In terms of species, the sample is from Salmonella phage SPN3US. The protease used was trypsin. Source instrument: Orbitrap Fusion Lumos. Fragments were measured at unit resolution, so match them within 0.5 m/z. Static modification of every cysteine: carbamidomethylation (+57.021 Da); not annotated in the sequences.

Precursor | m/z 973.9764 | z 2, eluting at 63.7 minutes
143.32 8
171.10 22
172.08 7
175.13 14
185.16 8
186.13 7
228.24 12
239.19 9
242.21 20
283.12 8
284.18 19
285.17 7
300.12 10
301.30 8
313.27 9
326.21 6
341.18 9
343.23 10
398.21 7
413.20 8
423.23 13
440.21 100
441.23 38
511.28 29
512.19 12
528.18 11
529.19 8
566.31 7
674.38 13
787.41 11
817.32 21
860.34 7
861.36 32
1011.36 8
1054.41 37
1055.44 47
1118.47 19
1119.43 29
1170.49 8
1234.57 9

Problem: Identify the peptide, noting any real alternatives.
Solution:
- VALQGNMDPSM[Oxidation]LYAPPAR (95%)

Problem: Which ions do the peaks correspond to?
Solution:
m/z 440.21: y4
m/z 441.23: y4 13C
m/z 511.28: y5
m/z 171.10: b2
m/z 1118.47: y10
m/z 284.18: b3
m/z 175.13: y1
m/z 423.23: y4-NH3
m/z 674.38: y6
m/z 512.19: y5 13C
m/z 787.41: y7
m/z 343.23: y3
m/z 566.31: b6-NH3
m/z 326.21: y3-NH3

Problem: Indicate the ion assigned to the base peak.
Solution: The m/z 440.21 peak is y4, meaning the last 4 residues (PPAR), charge 1+.